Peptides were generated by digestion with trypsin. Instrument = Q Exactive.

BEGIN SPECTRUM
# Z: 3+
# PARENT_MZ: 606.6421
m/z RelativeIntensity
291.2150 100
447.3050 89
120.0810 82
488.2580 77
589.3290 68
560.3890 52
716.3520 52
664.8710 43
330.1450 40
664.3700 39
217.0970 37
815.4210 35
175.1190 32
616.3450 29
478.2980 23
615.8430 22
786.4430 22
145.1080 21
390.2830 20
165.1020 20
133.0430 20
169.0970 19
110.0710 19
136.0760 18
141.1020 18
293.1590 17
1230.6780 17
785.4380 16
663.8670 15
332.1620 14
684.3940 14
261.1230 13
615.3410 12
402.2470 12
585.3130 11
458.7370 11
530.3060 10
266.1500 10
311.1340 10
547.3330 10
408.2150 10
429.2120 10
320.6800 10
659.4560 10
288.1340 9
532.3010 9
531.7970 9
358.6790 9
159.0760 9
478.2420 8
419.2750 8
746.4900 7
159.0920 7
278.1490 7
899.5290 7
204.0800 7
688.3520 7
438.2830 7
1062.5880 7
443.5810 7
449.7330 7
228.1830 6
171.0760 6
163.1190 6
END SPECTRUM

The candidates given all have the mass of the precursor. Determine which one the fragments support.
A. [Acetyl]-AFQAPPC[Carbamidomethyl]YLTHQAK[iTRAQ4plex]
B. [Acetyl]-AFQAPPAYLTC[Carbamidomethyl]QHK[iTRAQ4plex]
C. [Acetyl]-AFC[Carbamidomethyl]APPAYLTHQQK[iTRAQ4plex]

C, namely [Acetyl]-AFC[Carbamidomethyl]APPAYLTHQQK[iTRAQ4plex]. Match counts for b and y ions: 2 for A, 4 for B and 8 for C.

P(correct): 99%
Fragment annotation: {"291.2150": "y1 +K[iTRAQ4plex]", "419.2750": "y2 +Q", "547.3330": "y3 +Q", "684.3940": "y4 +H", "785.4380": "y5 +T", "615.3410": "y9^2", "663.8670": "y10^2 +P", "261.1230": "b2 +[Acetyl]-AF", "402.2470": "y2-17", "530.3060": "y3-17", "266.1500": "internal APP", "332.1620": "internal PAY", "429.2120": "internal PPAY", "110.0710": "imm. H", "120.0810": "imm. F", "133.0430": "imm. C(cam)", "136.0760": "imm. Y", "145.1080": "intact tag"}